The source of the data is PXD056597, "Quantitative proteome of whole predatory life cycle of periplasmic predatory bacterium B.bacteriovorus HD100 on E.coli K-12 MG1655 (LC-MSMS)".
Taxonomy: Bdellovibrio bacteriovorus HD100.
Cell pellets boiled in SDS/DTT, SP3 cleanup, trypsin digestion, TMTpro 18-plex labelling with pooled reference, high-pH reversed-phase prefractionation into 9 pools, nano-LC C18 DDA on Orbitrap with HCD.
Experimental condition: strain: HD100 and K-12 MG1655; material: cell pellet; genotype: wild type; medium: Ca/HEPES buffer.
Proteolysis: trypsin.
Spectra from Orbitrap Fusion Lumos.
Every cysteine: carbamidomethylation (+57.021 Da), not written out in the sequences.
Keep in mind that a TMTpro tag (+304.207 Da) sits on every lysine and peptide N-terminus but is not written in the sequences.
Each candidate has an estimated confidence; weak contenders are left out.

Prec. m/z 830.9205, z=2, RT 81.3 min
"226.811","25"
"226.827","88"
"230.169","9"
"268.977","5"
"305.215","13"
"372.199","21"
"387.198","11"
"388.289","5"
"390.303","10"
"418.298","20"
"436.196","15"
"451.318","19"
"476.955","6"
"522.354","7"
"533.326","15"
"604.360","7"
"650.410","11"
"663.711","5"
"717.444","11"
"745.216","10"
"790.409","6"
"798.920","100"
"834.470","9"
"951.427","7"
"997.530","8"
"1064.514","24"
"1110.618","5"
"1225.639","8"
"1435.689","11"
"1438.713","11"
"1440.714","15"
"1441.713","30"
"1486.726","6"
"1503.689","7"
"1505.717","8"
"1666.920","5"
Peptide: LDLGMYLDM[Oxidation]NR
Conf.: 99%
Next best: n/a
Modifications: oxidation on M9
Matched intensity: 46%
Backbone bonds with an ion: 7 of 10
Species: Bdellovibrio bacteriovorus
Measured neutral mass: 1659.826 Da
Order not fixed by the main ion series: L3-M5, M9-N10
Matched peaks: y(3) at 436.196 | b(1) at 418.298 | b(2) at 533.326 | b(5) at 834.470 | b(6) at 997.530 | b(7) at 1110.618 | b(8) at 1225.639 | b(10) at 1486.726 | y(3)-CH4SO at 372.199 | y(8)-CH4SO at 951.427 | y(9)-CH4SO at 1064.514 | a(1) at 390.303 | prec-CH4SO++ at 798.920 | tag ion at 305.215